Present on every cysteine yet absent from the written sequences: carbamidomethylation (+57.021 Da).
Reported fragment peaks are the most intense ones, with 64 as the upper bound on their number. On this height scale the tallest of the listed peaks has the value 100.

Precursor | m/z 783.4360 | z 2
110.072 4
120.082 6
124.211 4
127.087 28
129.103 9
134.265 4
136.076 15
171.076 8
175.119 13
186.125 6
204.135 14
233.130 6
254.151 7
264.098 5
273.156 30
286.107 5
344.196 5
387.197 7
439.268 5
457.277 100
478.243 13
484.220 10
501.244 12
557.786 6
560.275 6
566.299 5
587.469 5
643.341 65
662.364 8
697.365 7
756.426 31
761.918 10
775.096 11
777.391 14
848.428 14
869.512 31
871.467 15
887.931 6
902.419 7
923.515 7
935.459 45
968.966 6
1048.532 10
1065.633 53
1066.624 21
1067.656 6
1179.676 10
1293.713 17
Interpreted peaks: y2 +GK at 204.135 | y5 +PGV at 457.277 | y7 +GE at 643.341 | y8 +I at 756.426 | y9 +L at 869.512 | y11 +PV at 1065.633 | y12 +N at 1179.676 | y13 +N at 1293.713 | b2 +TK[+43.0058] at 273.156 | b3 +N at 387.197 | b4 +N at 501.244 | b6 +PV at 697.365 | y1-H2O at 129.103 | y2-H2O at 186.125 | b4-NH3 at 484.220 | internal-PGV at 254.151
Peptide matches: {"TK[+43.0058]NNPVLIGEPGVGK": 0.90}
Chemical formula: C68H116N20O22; Mass error: +0.1 ppm; Bond coverage: 8 of 14; From protein: Chaperone protein ClpB (clpB, Q9HVN5); Location: 198-212; Species: Pseudomonas aeruginosa; Neutral mass: 1564.857 Da

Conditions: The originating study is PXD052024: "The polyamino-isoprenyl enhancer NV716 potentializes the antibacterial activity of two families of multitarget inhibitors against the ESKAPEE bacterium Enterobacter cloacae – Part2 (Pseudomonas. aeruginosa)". The material is from Pseudomonas aeruginosa BWHPSA046. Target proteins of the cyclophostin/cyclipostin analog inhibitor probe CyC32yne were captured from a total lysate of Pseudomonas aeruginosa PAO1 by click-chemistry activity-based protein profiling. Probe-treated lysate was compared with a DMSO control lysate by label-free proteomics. Sample details: strain: PAO1; material: total cell lysate; extract: streptavidin enrichment of desthiobiotin-clicked proteins. Proteins were subjected to digestion with trypsin. The measurements were made on Q Exactive Plus. Multiply charged fragments may be listed at their singly charged m/z, since the data were charge-deconvoluted.